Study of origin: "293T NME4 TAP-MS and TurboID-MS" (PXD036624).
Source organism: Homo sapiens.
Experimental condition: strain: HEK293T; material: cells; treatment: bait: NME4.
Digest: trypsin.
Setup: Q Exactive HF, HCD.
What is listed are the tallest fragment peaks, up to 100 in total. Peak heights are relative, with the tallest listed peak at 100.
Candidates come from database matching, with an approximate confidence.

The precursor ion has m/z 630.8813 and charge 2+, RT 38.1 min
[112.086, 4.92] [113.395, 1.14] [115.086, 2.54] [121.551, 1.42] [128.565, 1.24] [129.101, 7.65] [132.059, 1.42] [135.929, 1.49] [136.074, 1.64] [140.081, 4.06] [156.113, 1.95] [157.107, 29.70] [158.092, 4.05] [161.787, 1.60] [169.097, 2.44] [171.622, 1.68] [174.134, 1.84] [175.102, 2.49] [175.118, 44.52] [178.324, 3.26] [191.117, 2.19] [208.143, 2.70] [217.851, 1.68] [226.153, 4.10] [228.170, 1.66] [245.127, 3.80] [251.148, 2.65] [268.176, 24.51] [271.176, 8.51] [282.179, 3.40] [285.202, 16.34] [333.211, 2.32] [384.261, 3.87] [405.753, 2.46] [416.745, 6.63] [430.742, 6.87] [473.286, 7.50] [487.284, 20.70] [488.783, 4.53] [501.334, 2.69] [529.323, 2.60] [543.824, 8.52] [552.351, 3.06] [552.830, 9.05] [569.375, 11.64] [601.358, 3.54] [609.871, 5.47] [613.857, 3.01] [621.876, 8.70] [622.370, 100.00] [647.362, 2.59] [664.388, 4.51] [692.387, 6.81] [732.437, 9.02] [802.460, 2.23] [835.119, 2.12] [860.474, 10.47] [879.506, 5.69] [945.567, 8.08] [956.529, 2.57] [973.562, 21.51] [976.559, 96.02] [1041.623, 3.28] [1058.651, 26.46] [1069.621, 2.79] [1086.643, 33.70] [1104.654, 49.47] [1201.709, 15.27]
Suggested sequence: RKPFYPALIR
Chance of being right: 0.99
Also possible: none
Modified residues: none
Elemental formula: C61H97N17O12
Backbone bonds with an ion: 8 of 9
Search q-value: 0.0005
Organism: Homo sapiens
Precursor neutral mass: 1259.748 Da
Peak identities:
175.118 → y_1
569.375 → y_5
732.437 → y_6
879.506 → y_7
976.559 → y_8
488.783 → y_8^2
1104.654 → y_9
552.830 → y_9^2
285.202 → b_2
529.323 → b_4
692.387 → b_5
860.474 → b_7
430.742 → b_7^2
973.562 → b_8
487.284 → b_8^2
1086.643 → b_9
543.824 → b_9^2
157.107 → y_1-H2O
158.092 → y_1-NH3
271.176 → y_2-NH3
384.261 → y_3-NH3
552.351 → y_5-NH3
268.176 → b_2-NH3
956.529 → b_8-NH3
1069.621 → b_9-NH3
664.388 → a_5
945.567 → a_8
1058.651 → a_9
621.876 → parent-H2O^2
622.370 → parent-NH3^2
169.097 → int. PA
226.153 → int. KP
245.127 → int. PF
282.179 → int. PAL
112.086 → immonium R-NH3
136.074 → immonium Y